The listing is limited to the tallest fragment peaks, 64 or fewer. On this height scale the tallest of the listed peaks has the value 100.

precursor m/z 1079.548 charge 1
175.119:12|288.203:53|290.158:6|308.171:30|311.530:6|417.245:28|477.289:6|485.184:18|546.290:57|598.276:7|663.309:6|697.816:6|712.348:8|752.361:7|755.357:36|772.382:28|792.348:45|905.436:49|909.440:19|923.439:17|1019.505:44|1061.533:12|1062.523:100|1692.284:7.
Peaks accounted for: y1 at 175.119 | y2 at 288.203 | y3 at 417.245 | y4 at 546.290 | y6 at 772.382 | y7 at 909.440 | b3 at 308.171 | b6 at 663.309 | b7 at 792.348 | b8 at 905.436 | y6-17 at 755.357 | p-18 at 1061.533 | p-17 at 1062.523 | internal-PEEE at 485.184 | internal-PEEEL at 598.276
First choice: AVHPEEELR
Confidence: 99%
PTMs: none
Monoisotopic mass: 1078.5407 Da
Matched intensity: 83%
Bonds covered: 6 of 8
Protein match: Vitellogenin (NEMVEDRAFT_v1g205229, A7S177)
Species: Nematostella vectensis
Precursor neutral mass: 1078.541 Da

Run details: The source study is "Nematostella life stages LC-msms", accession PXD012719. The sample material stems from Nematostella vectensis. The peptides result from digestion with trypsin. Run on Q Exactive. Fragment m/z values are singly charged equivalents where a charge could be assigned, and as recorded otherwise.